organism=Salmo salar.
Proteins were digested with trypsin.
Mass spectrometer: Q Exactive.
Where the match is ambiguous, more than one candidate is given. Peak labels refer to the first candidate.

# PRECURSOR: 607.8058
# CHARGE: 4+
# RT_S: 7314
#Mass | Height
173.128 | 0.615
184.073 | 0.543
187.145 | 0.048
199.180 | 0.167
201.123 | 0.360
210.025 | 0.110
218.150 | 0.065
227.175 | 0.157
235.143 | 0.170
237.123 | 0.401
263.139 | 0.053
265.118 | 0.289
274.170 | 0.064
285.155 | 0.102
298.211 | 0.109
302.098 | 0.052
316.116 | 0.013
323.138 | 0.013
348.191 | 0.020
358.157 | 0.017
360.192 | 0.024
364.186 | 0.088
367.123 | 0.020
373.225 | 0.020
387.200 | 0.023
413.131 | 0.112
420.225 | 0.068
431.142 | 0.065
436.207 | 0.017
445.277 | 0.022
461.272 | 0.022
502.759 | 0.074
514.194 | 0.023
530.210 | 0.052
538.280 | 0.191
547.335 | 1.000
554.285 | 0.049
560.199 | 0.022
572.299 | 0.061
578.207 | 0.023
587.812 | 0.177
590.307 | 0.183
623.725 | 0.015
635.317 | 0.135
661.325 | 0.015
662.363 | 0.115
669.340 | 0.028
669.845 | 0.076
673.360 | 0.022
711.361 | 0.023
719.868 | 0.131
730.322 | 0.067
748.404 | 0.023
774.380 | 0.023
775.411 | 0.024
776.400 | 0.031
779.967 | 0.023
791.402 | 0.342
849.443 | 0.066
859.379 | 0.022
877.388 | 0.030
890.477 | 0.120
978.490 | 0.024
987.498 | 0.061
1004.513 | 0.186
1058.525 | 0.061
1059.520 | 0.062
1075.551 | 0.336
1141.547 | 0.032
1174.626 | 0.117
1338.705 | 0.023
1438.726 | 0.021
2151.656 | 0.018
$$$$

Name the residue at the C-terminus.
R (arginine).

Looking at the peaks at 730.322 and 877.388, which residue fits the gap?
The gap amounts to 147.066; the matching residue is phenylalanine (F) at residue mass 147.068.

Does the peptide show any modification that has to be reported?
Modifications to report: none.

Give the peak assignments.
547.335 y4, 274.170 y4++, 662.363 y5 +D, 791.402 y6 +E, 890.477 y7 +V, 1004.513 y8 +N, 502.759 y8++, 1075.551 y9 +A, 538.280 y9++, 1174.626 y10 +V, 587.812 y10++, 669.340 y11++ +Y, 1438.726 y12 +T, 719.868 y12++, 776.400 y13++ +I, 201.123 b2 +SI, 730.322 b7, 877.388 b8 +F, 774.380 y6-NH3, 387.200 y6-H2O++, 987.498 y8-NH3, 1058.525 y9-NH3, 711.361 y12-NH3++, 859.379 b8-H2O, 173.128 a2, 235.143 internal YV-CO, 237.123 internal TY-CO, 263.139 internal YV, 265.118 internal TY, 285.155 internal VAN, 302.098 internal EGD, 316.116 internal EEG, 358.157 internal VEE, 364.186 internal TYV, 373.225 internal PFK, 431.142 internal EEGD, 1059.520 y9-NH3 13C

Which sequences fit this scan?
  SIVEEGDFITYVANVEDPFKR 0.99

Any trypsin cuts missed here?
Missed cleavage count: 1; located after K20.

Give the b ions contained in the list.
b2, b7 and b8.

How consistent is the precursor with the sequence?
Theoretical m/z 607.8062; mass error -0.7 ppm.

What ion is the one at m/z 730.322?
The ion at m/z 730.322 is b7, corresponding to the first 7 residues (SIVEEGD), charge 1+.